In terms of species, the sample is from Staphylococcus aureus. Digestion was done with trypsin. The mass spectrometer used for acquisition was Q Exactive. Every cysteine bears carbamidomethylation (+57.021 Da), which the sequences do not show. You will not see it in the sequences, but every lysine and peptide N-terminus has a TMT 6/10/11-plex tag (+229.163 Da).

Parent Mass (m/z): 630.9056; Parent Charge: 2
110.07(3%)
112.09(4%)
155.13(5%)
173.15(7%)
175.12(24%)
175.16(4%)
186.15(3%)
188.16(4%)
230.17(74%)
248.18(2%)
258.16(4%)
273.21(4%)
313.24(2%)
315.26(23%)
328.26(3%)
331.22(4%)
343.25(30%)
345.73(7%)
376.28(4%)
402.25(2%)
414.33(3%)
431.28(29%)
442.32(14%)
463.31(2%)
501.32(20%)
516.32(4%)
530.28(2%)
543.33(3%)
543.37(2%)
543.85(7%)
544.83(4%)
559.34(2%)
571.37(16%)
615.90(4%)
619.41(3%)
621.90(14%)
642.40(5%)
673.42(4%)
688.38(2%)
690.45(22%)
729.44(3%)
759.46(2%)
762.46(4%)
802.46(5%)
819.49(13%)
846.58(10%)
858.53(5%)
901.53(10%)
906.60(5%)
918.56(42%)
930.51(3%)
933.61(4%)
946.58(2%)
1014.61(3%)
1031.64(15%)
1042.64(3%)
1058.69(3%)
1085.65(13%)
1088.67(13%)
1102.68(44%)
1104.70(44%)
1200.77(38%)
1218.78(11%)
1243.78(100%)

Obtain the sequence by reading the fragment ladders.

Precursor neutral mass is 1259.797 Da (m/z 630.9056, charge state 2+).

y ions in order from the C-terminus, measured from water plus a proton (19.018):
y1 175.12: +156.10 = R
y3 619.41: +444.29 = a gap consistent with K(+229.16) + S
y4 690.45: +71.04 = A
y5 819.49: +129.04 = E
y6 918.56: +99.07 = V
Subtract the last y ion from the whole peptide (MH+): 342.24 = L/I with the terminal +229.16

From the N-terminus, the b series, with one proton (1.007) as its origin:
b1 343.25: +342.24 = L/I with the terminal +229.16
b2 442.32: +99.07 = V
b3 571.37: +129.05 = E
b4 642.40: +71.03 = A
b5 729.44: +87.04 = S
MH+ - H2O - last b ion: 513.35 = a gap consistent with K(+229.16) + R

From b 729.44, y 175.12 and the neutral mass: 357.25 = K(+229.16)

The match is IVEASKR (calculated mass 1259.797 Da). The steps do not tell L from I, so the letters chosen there are not shown by the ladders.

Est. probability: 0.99
Peak assignments: 175.12 -> y1 | 619.41 -> y3 | 690.45 -> y4 | 345.73 -> y4^2 | 819.49 -> y5 | 918.56 -> y6 | 343.25 -> b1 | 442.32 -> b2 | 571.37 -> b3 | 642.40 -> b4 | 729.44 -> b5 | 543.85 -> b6^2 | 673.42 -> y4-NH3 | 802.46 -> y5-NH3 | 901.53 -> y6-NH3 | 315.26 -> a1 | 414.33 -> a2 | 543.37 -> a3 | 621.90 -> p-H2O^2 | 112.09 -> Imm-R-NH3 | 230.17 -> tag ion